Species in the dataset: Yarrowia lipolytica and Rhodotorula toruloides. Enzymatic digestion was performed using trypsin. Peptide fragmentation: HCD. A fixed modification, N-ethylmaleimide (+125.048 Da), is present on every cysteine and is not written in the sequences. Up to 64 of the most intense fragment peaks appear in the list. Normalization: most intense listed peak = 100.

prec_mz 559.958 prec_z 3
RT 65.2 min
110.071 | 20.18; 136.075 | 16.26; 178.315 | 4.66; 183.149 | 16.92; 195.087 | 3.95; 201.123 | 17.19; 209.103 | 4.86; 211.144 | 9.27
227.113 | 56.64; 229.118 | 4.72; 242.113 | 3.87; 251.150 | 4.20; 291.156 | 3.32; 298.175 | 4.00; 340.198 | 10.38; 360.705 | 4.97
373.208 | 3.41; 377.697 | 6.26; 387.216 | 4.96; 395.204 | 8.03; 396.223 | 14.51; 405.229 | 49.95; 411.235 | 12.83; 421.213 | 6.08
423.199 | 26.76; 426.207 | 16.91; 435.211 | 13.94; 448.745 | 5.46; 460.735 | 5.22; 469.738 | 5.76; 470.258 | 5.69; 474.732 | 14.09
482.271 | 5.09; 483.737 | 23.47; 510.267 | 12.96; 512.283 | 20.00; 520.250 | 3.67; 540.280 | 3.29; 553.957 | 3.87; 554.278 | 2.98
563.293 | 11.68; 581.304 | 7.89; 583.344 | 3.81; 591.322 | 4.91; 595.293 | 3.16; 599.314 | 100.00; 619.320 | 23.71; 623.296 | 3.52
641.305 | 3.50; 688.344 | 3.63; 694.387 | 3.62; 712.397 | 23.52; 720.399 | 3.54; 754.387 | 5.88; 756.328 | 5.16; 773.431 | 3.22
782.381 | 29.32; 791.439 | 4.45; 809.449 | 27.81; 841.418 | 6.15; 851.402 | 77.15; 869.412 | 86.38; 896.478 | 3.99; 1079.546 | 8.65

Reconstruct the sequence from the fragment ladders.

With m/z 559.958 and charge 3+, the precursor has a neutral mass of 1676.852 Da.

Reading the y ions from the C-terminus, with water plus a proton (19.018) as the start:
y2 227.113: +208.095 = possibly A + H
y3 340.198: +113.085 = L/I
y4 411.235: +71.037 = A
y5 512.283: +101.048 = T
y6 599.314: +87.031 = S
y7 712.397: +113.083 = L/I
y8 809.449: +97.052 = P
y9 896.478: +87.029 = S
Spacing between the final y ion and MH+: 781.38 = a gap that this step does not resolve

b-ion series, N-terminus onward, starting at 1.007 (a proton):
b2 229.118: +228.111 = possibly D + L/I, or E + V, or M + P
b4 423.199: +194.081 = possibly G + H
b5 520.250: +97.051 = P
b6 619.320: +99.070 = V
b7 782.381: +163.061 = Y
b8 869.412: +87.031 = S
b10 1079.546: +210.134 = possibly L/I + P

These singly charged ions give only part of the sequence: [228.111 Da][194.081 Da]PVYSPLSTAL[208.095 Da]. Leu and Ile weigh the same, so both are written L.

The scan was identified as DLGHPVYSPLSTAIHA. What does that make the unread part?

The gap of 228.111 is DL, calculated 228.111.
The gap of 194.081 is GH, calculated 194.080.
The gap of 208.095 is HA, calculated 208.096.
Its calculated mass is 1676.852 Da, and the precursor gives 1676.852.

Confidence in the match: high, 99%
Matched peaks:
110.071 immonium H
136.075 immonium Y
183.149 PL-CO internal
195.087 GH internal
201.123 a2
209.103 y2-H2O
211.144 PL internal
227.113 y2
229.118 b2
251.150 IH internal
291.156 y6-H2O^2+
298.175 SPL internal
340.198 y3
373.208 LSTA internal
395.204 a4
396.223 y8-H2O^2+
405.229 y8^2+
411.235 y4
423.199 b4
426.207 b8-H2O^2+
435.211 b8^2+
448.745 y9^2+
470.258 PLSTA internal
474.732 b9-H2O^2+
483.737 b9^2+
512.283 y5
520.250 b5
540.280 b10^2+
553.957 precursor-H2O^3+
554.278 precursor-NH3^3+
581.304 y6-H2O
583.344 PLSTAI internal
591.322 a6
599.314 y6
619.320 b6
694.387 y7-H2O
712.397 y7
754.387 a7
782.381 b7
791.439 y8-H2O
809.449 y8
841.418 a8
851.402 b8-H2O
869.412 b8
896.478 y9
1079.546 b10